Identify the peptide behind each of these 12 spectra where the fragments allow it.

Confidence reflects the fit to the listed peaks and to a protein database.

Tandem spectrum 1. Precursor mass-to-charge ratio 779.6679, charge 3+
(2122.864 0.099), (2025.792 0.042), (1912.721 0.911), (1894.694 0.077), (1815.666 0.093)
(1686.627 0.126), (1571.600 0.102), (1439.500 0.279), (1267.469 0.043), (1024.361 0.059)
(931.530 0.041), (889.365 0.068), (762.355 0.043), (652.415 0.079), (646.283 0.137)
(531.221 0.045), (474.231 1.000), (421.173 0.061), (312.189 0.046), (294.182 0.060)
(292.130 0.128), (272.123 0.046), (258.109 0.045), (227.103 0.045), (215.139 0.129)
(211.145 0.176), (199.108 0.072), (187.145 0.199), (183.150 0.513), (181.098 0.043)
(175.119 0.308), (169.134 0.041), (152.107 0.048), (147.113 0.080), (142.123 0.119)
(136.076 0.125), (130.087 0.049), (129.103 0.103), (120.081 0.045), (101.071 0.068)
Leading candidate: LTPLPEDNSMNVDQDGDPSDR plus a sodium ion in place of a proton (+21.982 Da), site not determined - 0.40; else something unlisted - 0.60
Fragment assignments:
(2122.864 0.099) y19+, (2025.792 0.042) y18+, (1912.721 0.911) y17+, (1894.694 0.077) unknown, (1815.666 0.093) y16+
(1686.627 0.126) y15+, (1571.600 0.102) unknown, (1439.500 0.279) unknown, (1267.469 0.043) unknown, (1024.361 0.059) unknown
(931.530 0.041) unknown, (889.365 0.068) y8+, (762.355 0.043) unknown, (652.415 0.079) unknown, (646.283 0.137) y6+
(531.221 0.045) unknown, (474.231 1.000) y4+, (421.173 0.061) unknown, (312.189 0.046) b3+, (294.182 0.060) b3-H2O+
(292.130 0.128) unknown, (272.123 0.046) unknown, (258.109 0.045) unknown, (227.103 0.045) internal PE, (215.139 0.129) b2+
(211.145 0.176) internal PL, (199.108 0.072) internal TP, (187.145 0.199) a2+, (183.150 0.513) internal PL-CO, (181.098 0.043) internal TP-H2O
(175.119 0.308) y1+, (169.134 0.041) unknown, (152.107 0.048) unknown, (147.113 0.080) unknown, (142.123 0.119) unknown
(136.076 0.125) unknown, (130.087 0.049) unknown, (129.103 0.103) unknown, (120.081 0.045) unknown, (101.071 0.068) immonium Q

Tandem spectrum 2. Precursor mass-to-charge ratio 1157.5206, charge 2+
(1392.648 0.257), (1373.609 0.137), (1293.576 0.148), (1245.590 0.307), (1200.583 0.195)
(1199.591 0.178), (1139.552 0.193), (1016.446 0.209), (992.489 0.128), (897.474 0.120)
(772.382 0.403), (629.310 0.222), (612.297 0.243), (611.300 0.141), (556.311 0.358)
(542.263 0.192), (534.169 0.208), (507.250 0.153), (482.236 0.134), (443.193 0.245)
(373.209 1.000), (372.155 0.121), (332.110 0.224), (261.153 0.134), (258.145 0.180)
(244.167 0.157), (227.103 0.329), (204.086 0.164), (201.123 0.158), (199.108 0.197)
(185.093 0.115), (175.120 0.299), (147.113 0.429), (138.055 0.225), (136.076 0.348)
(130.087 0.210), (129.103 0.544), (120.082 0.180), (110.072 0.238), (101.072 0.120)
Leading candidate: SDSEDIC[+58.0055]LFTKDEPNSTPEK via the M+1 peak - 0.85; else something unlisted - 0.15
Fragment assignments:
(1392.648 0.257) y12+, (1373.609 0.137) unknown, (1293.576 0.148) unknown, (1245.590 0.307) y11+, (1200.583 0.195) unknown
(1199.591 0.178) unknown, (1139.552 0.193) unknown, (1016.446 0.209) y9+, (992.489 0.128) unknown, (897.474 0.120) unknown
(772.382 0.403) y7+, (629.310 0.222) unknown, (612.297 0.243) unknown, (611.300 0.141) unknown, (556.311 0.358) unknown
(542.263 0.192) unknown, (534.169 0.208) b5+, (507.250 0.153) unknown, (482.236 0.134) unknown, (443.193 0.245) unknown
(373.209 1.000) y3+, (372.155 0.121) unknown, (332.110 0.224) internal DSE, (261.153 0.134) unknown, (258.145 0.180) y2-H2O+
(244.167 0.157) unknown, (227.103 0.329) unknown, (204.086 0.164) unknown, (201.123 0.158) unknown, (199.108 0.197) unknown
(185.093 0.115) unknown, (175.120 0.299) unknown, (147.113 0.429) y1+, (138.055 0.225) unknown, (136.076 0.348) unknown
(130.087 0.210) y1-NH3+, (129.103 0.544) y1-H2O+, (120.082 0.180) immonium F, (110.072 0.238) unknown, (101.072 0.120) unknown

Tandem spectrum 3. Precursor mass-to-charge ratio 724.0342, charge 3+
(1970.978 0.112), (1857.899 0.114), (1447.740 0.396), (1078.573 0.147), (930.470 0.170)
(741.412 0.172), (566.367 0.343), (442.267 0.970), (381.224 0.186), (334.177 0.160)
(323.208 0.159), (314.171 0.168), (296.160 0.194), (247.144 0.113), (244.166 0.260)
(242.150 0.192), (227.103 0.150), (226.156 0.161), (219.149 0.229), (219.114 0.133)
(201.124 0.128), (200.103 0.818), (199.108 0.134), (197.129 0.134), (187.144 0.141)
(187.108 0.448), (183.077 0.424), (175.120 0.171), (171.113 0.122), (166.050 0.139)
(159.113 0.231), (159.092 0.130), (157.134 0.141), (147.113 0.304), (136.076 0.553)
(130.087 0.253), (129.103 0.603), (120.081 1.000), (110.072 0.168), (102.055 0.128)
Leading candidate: AQLSDYSDIVTTLDLAPPTK + a sodium ion in place of a proton (+21.982 Da) (site open) - 0.40; else something unlisted - 0.60
Fragment assignments:
(1970.978 0.112) y18+, (1857.899 0.114) y17+, (1447.740 0.396) unknown, (1078.573 0.147) unknown, (930.470 0.170) unknown
(741.412 0.172) y7+, (566.367 0.343) unknown, (442.267 0.970) y4+, (381.224 0.186) unknown, (334.177 0.160) unknown
(323.208 0.159) unknown, (314.171 0.168) unknown, (296.160 0.194) b3-NH3+, (247.144 0.113) unknown, (244.166 0.260) unknown
(242.150 0.192) unknown, (227.103 0.150) unknown, (226.156 0.161) unknown, (219.149 0.229) unknown, (219.114 0.133) unknown
(201.124 0.128) unknown, (200.103 0.818) b2+, (199.108 0.134) unknown, (197.129 0.134) unknown, (187.144 0.141) unknown
(187.108 0.448) unknown, (183.077 0.424) b2-NH3+, (175.120 0.171) unknown, (171.113 0.122) unknown, (166.050 0.139) unknown
(159.113 0.231) unknown, (159.092 0.130) unknown, (157.134 0.141) unknown, (147.113 0.304) y1+, (136.076 0.553) immonium Y
(130.087 0.253) y1-NH3+, (129.103 0.603) y1-H2O+, (120.081 1.000) unknown, (110.072 0.168) unknown, (102.055 0.128) unknown

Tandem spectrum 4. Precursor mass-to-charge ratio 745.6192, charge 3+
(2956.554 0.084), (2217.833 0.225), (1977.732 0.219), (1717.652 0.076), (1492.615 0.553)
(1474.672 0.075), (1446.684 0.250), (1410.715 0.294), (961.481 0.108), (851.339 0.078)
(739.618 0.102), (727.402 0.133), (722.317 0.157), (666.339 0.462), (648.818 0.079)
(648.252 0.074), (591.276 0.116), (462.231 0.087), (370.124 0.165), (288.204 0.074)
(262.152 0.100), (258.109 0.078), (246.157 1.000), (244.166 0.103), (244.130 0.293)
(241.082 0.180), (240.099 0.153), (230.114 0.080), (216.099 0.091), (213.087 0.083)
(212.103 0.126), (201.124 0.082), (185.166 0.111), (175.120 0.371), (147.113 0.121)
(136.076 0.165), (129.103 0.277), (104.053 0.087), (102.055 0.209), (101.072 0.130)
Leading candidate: QEEMNSQQEEEEMETDAR and a sodium ion in place of a proton (+21.982 Da), position not fixed by the fragments - 0.40; else something unlisted - 0.60
Fragment assignments:
(2956.554 0.084) unknown, (2217.833 0.225) unknown, (1977.732 0.219) y16+, (1717.652 0.076) y14+, (1492.615 0.553) unknown
(1474.672 0.075) unknown, (1446.684 0.250) unknown, (1410.715 0.294) unknown, (961.481 0.108) unknown, (851.339 0.078) y7+
(739.618 0.102) p-H2O+++, (727.402 0.133) unknown, (722.317 0.157) y6+, (666.339 0.462) unknown, (648.818 0.079) unknown
(648.252 0.074) unknown, (591.276 0.116) y5+, (462.231 0.087) y4+, (370.124 0.165) b3-NH3+, (288.204 0.074) unknown
(262.152 0.100) unknown, (258.109 0.078) b2+, (246.157 1.000) y2+, (244.166 0.103) unknown, (244.130 0.293) unknown
(241.082 0.180) b2-NH3+, (240.099 0.153) b2-H2O+, (230.114 0.080) a2+, (216.099 0.091) internal SQ, (213.087 0.083) unknown
(212.103 0.126) unknown, (201.124 0.082) unknown, (185.166 0.111) unknown, (175.120 0.371) y1+, (147.113 0.121) unknown
(136.076 0.165) unknown, (129.103 0.277) unknown, (104.053 0.087) immonium M, (102.055 0.209) immonium E, (101.072 0.130) a1+

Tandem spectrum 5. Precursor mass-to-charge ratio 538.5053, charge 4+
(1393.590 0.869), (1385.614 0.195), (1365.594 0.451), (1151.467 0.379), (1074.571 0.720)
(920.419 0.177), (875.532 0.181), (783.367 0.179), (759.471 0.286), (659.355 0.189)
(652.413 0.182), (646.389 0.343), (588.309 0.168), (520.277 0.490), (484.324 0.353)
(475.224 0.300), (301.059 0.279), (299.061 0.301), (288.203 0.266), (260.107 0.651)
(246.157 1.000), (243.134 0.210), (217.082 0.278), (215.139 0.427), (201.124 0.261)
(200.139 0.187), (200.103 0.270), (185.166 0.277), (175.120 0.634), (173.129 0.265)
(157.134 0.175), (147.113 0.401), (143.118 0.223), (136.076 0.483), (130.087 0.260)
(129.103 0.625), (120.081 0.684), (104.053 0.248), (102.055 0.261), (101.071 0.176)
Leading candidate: LEAAVTQAEQQGEVALNDAR + a calcium ion in place of two protons (+37.947 Da) (site open) - 0.40; else something unlisted - 0.60
Fragment assignments:
(1393.590 0.869) b13+, (1385.614 0.195) unknown, (1365.594 0.451) a13+, (1151.467 0.379) unknown, (1074.571 0.720) unknown
(920.419 0.177) unknown, (875.532 0.181) unknown, (783.367 0.179) unknown, (759.471 0.286) unknown, (659.355 0.189) y6+
(652.413 0.182) unknown, (646.389 0.343) unknown, (588.309 0.168) y5+, (520.277 0.490) unknown, (484.324 0.353) unknown
(475.224 0.300) y4+, (301.059 0.279) unknown, (299.061 0.301) unknown, (288.203 0.266) unknown, (260.107 0.651) unknown
(246.157 1.000) y2+, (243.134 0.210) b2+, (217.082 0.278) unknown, (215.139 0.427) a2+, (201.124 0.261) unknown
(200.139 0.187) unknown, (200.103 0.270) unknown, (185.166 0.277) unknown, (175.120 0.634) y1+, (173.129 0.265) unknown
(157.134 0.175) unknown, (147.113 0.401) unknown, (143.118 0.223) unknown, (136.076 0.483) unknown, (130.087 0.260) unknown
(129.103 0.625) unknown, (120.081 0.684) unknown, (104.053 0.248) unknown, (102.055 0.261) immonium E, (101.071 0.176) immonium Q

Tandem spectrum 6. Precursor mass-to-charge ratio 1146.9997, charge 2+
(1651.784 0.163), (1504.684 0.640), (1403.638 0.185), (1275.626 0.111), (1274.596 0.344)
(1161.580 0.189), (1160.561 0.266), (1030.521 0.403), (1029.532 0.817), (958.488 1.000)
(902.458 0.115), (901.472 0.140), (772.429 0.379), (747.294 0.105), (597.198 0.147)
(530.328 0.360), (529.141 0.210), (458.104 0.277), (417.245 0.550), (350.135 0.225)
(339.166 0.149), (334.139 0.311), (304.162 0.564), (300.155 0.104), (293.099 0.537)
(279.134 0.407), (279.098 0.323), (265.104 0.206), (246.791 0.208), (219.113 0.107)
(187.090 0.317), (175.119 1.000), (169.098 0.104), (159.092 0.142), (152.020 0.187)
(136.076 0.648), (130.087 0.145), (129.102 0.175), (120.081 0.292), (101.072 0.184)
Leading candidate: LC[+58.0055]YDAFTENM[+15.9949]AGENQLLER via the M+2 peak - 0.75; else LC[+58.0055]YDAFTEN[+0.9840]M[+15.9949]AGENQLLER via the M+1 peak - 0.10
Fragment assignments for the leading candidate:
(1651.784 0.163) unknown, (1504.684 0.640) unknown, (1403.638 0.185) unknown, (1275.626 0.111) unknown, (1274.596 0.344) unknown
(1161.580 0.189) unknown, (1160.561 0.266) unknown, (1030.521 0.403) unknown, (1029.532 0.817) y9+, (958.488 1.000) y8+
(902.458 0.115) unknown, (901.472 0.140) y7+, (772.429 0.379) y6+, (747.294 0.105) unknown, (597.198 0.147) unknown
(530.328 0.360) y4+, (529.141 0.210) unknown, (458.104 0.277) unknown, (417.245 0.550) y3+, (350.135 0.225) internal YDA
(339.166 0.149) unknown, (334.139 0.311) internal DAF, (304.162 0.564) y2+, (300.155 0.104) unknown, (293.099 0.537) unknown
(279.134 0.407) unknown, (279.098 0.323) internal YD, (265.104 0.206) unknown, (246.791 0.208) unknown, (219.113 0.107) internal AF
(187.090 0.317) unknown, (175.119 1.000) y1+, (169.098 0.104) unknown, (159.092 0.142) unknown, (152.020 0.187) unknown
(136.076 0.648) immonium Y, (130.087 0.145) unknown, (129.102 0.175) unknown, (120.081 0.292) immonium F, (101.072 0.184) immonium Q

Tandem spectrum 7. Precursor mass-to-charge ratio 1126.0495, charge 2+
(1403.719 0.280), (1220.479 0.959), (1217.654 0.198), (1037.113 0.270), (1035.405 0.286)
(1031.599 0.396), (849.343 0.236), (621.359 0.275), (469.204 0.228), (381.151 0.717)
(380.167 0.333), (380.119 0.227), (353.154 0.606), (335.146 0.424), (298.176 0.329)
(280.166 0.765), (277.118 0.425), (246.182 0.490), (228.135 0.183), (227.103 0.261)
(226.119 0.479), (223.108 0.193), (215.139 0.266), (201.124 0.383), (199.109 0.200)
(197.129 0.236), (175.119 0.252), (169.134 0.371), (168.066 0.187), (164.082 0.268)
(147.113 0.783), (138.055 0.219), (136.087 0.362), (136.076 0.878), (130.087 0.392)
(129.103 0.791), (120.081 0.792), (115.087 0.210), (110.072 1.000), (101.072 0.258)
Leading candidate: AN(+0.98)GHPQQNGEGEPVTLFEVVK - 0.65; else ANGHPQQN(+0.98)GEGEPVTLFEVVK - 0.20; else something unlisted - 0.15
Fragment assignments for the leading candidate:
(1403.719 0.280) y13+, (1220.479 0.959) b12+, (1217.654 0.198) y11+, (1037.113 0.270) unknown, (1035.405 0.286) unknown
(1031.599 0.396) y9+, (849.343 0.236) unknown, (621.359 0.275) y5+, (469.204 0.228) unknown, (381.151 0.717) b4+
(380.167 0.333) unknown, (380.119 0.227) unknown, (353.154 0.606) a4+, (335.146 0.424) unknown, (298.176 0.329) internal PVT
(280.166 0.765) unknown, (277.118 0.425) unknown, (246.182 0.490) y2+, (228.135 0.183) unknown, (227.103 0.261) unknown
(226.119 0.479) unknown, (223.108 0.193) unknown, (215.139 0.266) unknown, (201.124 0.383) unknown, (199.109 0.200) unknown
(197.129 0.236) unknown, (175.119 0.252) unknown, (169.134 0.371) unknown, (168.066 0.187) unknown, (164.082 0.268) unknown
(147.113 0.783) y1+, (138.055 0.219) unknown, (136.087 0.362) unknown, (136.076 0.878) unknown, (130.087 0.392) y1-NH3+
(129.103 0.791) y1-H2O+, (120.081 0.792) immonium F, (115.087 0.210) unknown, (110.072 1.000) immonium H, (101.072 0.258) immonium Q

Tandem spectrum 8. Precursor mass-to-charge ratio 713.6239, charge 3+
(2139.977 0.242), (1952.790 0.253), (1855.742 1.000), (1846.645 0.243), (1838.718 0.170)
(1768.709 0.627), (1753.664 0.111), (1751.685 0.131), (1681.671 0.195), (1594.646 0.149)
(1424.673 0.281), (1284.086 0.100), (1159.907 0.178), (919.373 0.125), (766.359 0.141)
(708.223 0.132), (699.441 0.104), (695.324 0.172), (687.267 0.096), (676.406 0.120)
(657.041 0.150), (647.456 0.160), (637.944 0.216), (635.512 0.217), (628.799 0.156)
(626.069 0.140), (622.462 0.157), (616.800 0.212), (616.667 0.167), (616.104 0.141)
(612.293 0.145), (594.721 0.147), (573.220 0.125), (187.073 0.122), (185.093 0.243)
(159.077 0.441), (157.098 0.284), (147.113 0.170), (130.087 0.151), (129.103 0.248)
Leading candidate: DAPSSSSSNSTSNEASGTSSEK, carrying a sodium ion in place of a proton (+21.982 Da) at an undetermined site - 0.40; else something unlisted - 0.60
Fragment assignments:
(2139.977 0.242) unknown, (1952.790 0.253) y20+, (1855.742 1.000) y19+, (1846.645 0.243) unknown, (1838.718 0.170) y19-NH3+
(1768.709 0.627) y18+, (1753.664 0.111) unknown, (1751.685 0.131) y18-NH3+, (1681.671 0.195) y17+, (1594.646 0.149) y16+
(1424.673 0.281) unknown, (1284.086 0.100) unknown, (1159.907 0.178) unknown, (919.373 0.125) y19-H2O++, (766.359 0.141) y8+
(708.223 0.132) unknown, (699.441 0.104) unknown, (695.324 0.172) y7+, (687.267 0.096) unknown, (676.406 0.120) unknown
(657.041 0.150) unknown, (647.456 0.160) unknown, (637.944 0.216) unknown, (635.512 0.217) unknown, (628.799 0.156) unknown
(626.069 0.140) unknown, (622.462 0.157) unknown, (616.800 0.212) unknown, (616.667 0.167) unknown, (616.104 0.141) unknown
(612.293 0.145) unknown, (594.721 0.147) unknown, (573.220 0.125) unknown, (187.073 0.122) b2+, (185.093 0.243) internal PS
(159.077 0.441) a2+, (157.098 0.284) internal PS-CO, (147.113 0.170) y1+, (130.087 0.151) y1-NH3+, (129.103 0.248) y1-H2O+

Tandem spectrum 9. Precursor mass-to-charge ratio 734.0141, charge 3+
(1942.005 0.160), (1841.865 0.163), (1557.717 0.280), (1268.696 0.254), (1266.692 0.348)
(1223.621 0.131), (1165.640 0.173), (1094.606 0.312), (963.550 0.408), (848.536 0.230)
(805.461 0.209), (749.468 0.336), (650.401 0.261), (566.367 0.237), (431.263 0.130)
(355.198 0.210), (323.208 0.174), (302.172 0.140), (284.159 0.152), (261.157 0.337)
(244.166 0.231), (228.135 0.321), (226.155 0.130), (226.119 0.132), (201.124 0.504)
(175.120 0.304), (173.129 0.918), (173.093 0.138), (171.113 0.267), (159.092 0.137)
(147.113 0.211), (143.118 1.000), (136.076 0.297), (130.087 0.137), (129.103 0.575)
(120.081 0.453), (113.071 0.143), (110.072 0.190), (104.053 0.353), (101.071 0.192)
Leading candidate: GIGMGNIGPAGMGMEGIGFGINK plus a sodium ion in place of a proton (+21.982 Da), site not determined - 0.40; else something unlisted - 0.60
Fragment assignments:
(1942.005 0.160) unknown, (1841.865 0.163) y19+, (1557.717 0.280) y16+, (1268.696 0.254) unknown, (1266.692 0.348) unknown
(1223.621 0.131) unknown, (1165.640 0.173) unknown, (1094.606 0.312) unknown, (963.550 0.408) unknown, (848.536 0.230) unknown
(805.461 0.209) y8+, (749.468 0.336) unknown, (650.401 0.261) unknown, (566.367 0.237) unknown, (431.263 0.130) y4+
(355.198 0.210) unknown, (323.208 0.174) unknown, (302.172 0.140) unknown, (284.159 0.152) unknown, (261.157 0.337) y2+
(244.166 0.231) unknown, (228.135 0.321) b3+, (226.155 0.130) unknown, (226.119 0.132) internal GPA, (201.124 0.504) unknown
(175.120 0.304) unknown, (173.129 0.918) unknown, (173.093 0.138) unknown, (171.113 0.267) b2+, (159.092 0.137) unknown
(147.113 0.211) y1+, (143.118 1.000) a2+, (136.076 0.297) unknown, (130.087 0.137) y1-NH3+, (129.103 0.575) y1-H2O+
(120.081 0.453) immonium F, (113.071 0.143) unknown, (110.072 0.190) unknown, (104.053 0.353) immonium M, (101.071 0.192) unknown

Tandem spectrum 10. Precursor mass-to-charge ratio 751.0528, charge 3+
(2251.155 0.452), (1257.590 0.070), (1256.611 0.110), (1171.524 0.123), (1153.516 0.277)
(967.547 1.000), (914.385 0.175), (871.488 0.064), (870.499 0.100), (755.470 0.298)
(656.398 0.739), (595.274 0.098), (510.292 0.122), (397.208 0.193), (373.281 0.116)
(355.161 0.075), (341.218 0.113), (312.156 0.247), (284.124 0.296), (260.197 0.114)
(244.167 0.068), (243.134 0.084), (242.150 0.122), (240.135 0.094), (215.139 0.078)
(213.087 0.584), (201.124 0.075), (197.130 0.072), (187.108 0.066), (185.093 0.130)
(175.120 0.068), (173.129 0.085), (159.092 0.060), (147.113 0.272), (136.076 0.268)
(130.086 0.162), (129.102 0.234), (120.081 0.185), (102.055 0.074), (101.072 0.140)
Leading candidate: GAIETYQEVASLPDVPADLLK with a sodium ion in place of a proton (+21.982 Da); the site is not settled - 0.90
Fragment assignments:
(2251.155 0.452) p+, (1257.590 0.070) unknown, (1256.611 0.110) unknown, (1171.524 0.123) b11+, (1153.516 0.277) b11-H2O+
(967.547 1.000) y9+, (914.385 0.175) b8+, (871.488 0.064) unknown, (870.499 0.100) y8+, (755.470 0.298) y7+
(656.398 0.739) y6+, (595.274 0.098) internal PDVPAD, (510.292 0.122) internal PADLL, (397.208 0.193) internal PADL, (373.281 0.116) y3+
(355.161 0.075) unknown, (341.218 0.113) unknown, (312.156 0.247) internal PDV, (284.124 0.296) internal PAD, (260.197 0.114) y2+
(244.167 0.068) unknown, (243.134 0.084) internal IE, (242.150 0.122) b3+, (240.135 0.094) unknown, (215.139 0.078) internal IE-CO
(213.087 0.584) internal PD, (201.124 0.075) internal SL, (197.130 0.072) internal VP, (187.108 0.066) unknown, (185.093 0.130) internal PD-CO
(175.120 0.068) unknown, (173.129 0.085) internal SL-CO, (159.092 0.060) unknown, (147.113 0.272) y1+, (136.076 0.268) immonium Y
(130.086 0.162) y1-NH3+, (129.102 0.234) y1-H2O+, (120.081 0.185) unknown, (102.055 0.074) immonium E, (101.072 0.140) a2+

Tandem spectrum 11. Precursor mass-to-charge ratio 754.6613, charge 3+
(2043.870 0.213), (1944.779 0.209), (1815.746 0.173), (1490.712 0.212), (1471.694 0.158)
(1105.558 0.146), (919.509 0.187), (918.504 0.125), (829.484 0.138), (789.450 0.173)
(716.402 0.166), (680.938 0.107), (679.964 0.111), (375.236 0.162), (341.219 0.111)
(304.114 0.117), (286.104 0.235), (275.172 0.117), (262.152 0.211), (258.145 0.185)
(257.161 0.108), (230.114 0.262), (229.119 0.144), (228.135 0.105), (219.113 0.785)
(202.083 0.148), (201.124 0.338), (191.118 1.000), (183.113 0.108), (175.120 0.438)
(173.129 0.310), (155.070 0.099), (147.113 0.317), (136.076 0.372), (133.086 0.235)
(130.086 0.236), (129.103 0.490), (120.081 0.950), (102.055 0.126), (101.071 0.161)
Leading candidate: AFVEDSEDEDGAGEGGSSLLQK, carrying a sodium ion in place of a proton (+21.982 Da) at an undetermined site - 0.40; else something unlisted - 0.60
Fragment assignments:
(2043.870 0.213) y20+, (1944.779 0.209) y19+, (1815.746 0.173) y18+, (1490.712 0.212) unknown, (1471.694 0.158) unknown
(1105.558 0.146) unknown, (919.509 0.187) unknown, (918.504 0.125) y9+, (829.484 0.138) unknown, (789.450 0.173) y8+
(716.402 0.166) unknown, (680.938 0.107) unknown, (679.964 0.111) unknown, (375.236 0.162) unknown, (341.219 0.111) unknown
(304.114 0.117) unknown, (286.104 0.235) unknown, (275.172 0.117) y2+, (262.152 0.211) unknown, (258.145 0.185) y2-NH3+
(257.161 0.108) y2-H2O+, (230.114 0.262) unknown, (229.119 0.144) internal VE, (228.135 0.105) unknown, (219.113 0.785) b2+
(202.083 0.148) internal GGS, (201.124 0.338) internal SL, (191.118 1.000) a2+, (183.113 0.108) internal SL-H2O, (175.120 0.438) unknown
(173.129 0.310) internal SL-CO, (155.070 0.099) unknown, (147.113 0.317) y1+, (136.076 0.372) unknown, (133.086 0.235) unknown
(130.086 0.236) y1-NH3+, (129.103 0.490) y1-H2O+, (120.081 0.950) immonium F, (102.055 0.126) immonium E, (101.071 0.161) immonium Q

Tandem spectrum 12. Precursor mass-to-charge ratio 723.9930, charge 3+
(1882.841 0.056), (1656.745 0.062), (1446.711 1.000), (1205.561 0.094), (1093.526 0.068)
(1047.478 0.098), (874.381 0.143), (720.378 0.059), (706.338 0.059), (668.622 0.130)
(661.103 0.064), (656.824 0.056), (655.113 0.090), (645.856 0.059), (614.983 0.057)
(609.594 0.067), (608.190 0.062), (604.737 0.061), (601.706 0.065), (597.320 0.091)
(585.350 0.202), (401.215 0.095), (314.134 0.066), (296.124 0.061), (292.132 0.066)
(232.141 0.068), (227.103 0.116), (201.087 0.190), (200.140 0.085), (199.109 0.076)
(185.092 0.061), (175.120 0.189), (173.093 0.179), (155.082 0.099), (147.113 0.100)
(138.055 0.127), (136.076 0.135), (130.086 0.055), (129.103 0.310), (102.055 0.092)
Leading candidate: AESPESSAIESTQST(+79.97)PQKGR - 0.30; else AESPESSAIESTQS(+79.97)TPQKGR - 0.25; else AESPESSAIES(+79.97)TQSTPQKGR - 0.20; else AESPESSAIEST(+79.97)QSTPQKGR - 0.05; else something unlisted - 0.20
Fragment assignments for the leading candidate:
(1882.841 0.056) y17+, (1656.745 0.062) y15+, (1446.711 1.000) unknown, (1205.561 0.094) unknown, (1093.526 0.068) unknown
(1047.478 0.098) unknown, (874.381 0.143) unknown, (720.378 0.059) unknown, (706.338 0.059) y12++, (668.622 0.130) unknown
(661.103 0.064) unknown, (656.824 0.056) unknown, (655.113 0.090) unknown, (645.856 0.059) unknown, (614.983 0.057) unknown
(609.594 0.067) unknown, (608.190 0.062) unknown, (604.737 0.061) unknown, (601.706 0.065) unknown, (597.320 0.091) unknown
(585.350 0.202) y5+, (401.215 0.095) unknown, (314.134 0.066) internal ESP, (296.124 0.061) internal ESP-H2O, (292.132 0.066) unknown
(232.141 0.068) y2+, (227.103 0.116) unknown, (201.087 0.190) b2+, (200.140 0.085) unknown, (199.109 0.076) unknown
(185.092 0.061) unknown, (175.120 0.189) y1+, (173.093 0.179) a2+, (155.082 0.099) unknown, (147.113 0.100) unknown
(138.055 0.127) unknown, (136.076 0.135) unknown, (130.086 0.055) unknown, (129.103 0.310) unknown, (102.055 0.092) immonium E

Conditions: Organism: Homo sapiens. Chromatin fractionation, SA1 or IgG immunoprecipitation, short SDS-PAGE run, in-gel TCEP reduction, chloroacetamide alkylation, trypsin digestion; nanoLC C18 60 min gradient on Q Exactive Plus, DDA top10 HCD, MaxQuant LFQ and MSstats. The peptides result from digestion with trypsin. Peaks come from MaxQuant's processed lists, in which most multiply charged fragments are given as 1+.